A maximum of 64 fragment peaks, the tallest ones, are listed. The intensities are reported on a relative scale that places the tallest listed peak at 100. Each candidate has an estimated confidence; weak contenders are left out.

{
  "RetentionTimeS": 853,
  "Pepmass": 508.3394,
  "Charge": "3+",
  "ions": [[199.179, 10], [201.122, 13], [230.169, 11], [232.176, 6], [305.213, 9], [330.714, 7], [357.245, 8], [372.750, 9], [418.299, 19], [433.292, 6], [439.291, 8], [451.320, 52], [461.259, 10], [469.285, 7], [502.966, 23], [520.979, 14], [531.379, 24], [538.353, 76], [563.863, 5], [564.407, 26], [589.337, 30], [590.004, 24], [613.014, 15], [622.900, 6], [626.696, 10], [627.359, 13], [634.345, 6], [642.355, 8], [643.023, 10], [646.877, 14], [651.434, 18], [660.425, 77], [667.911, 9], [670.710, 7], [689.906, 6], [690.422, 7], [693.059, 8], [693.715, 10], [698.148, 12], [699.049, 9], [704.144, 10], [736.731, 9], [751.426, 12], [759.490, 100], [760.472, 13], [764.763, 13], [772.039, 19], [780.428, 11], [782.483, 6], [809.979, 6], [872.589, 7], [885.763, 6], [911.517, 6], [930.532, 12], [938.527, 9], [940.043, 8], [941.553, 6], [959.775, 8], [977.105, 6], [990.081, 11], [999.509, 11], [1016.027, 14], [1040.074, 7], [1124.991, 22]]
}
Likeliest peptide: (+304.21)-LLEVLISK(+304.21)
Probability: 0.99
Other contenders: none
PTMs: a TMTpro tag on the N-terminus and a TMTpro tag on K8; Chemical formula: C59[13C]14H129N11[15N]4O18; Error: -1.8 ppm; Bond coverage: 7 of 7; Precursor neutral mass: 1521.996 Da
Fragment ions: 305.21 (cleaved tag), 418.30 (b1), 451.32 (y1), 531.38 (b2), 538.35 (y2), 651.43 (y3), 660.43 (b3), 759.49 (b4), 872.59 (b5)

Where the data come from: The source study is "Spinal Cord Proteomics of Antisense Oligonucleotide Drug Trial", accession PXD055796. Species of origin: Homo sapiens. The sample: run type: fraction series; material: spinal cord tissue; extract: high-pH reversed-phase peptide fraction; fraction: 43. Peptides were produced with trypsin as the protease. Recorded with HCD fragmentation (instrument: Orbitrap Astral).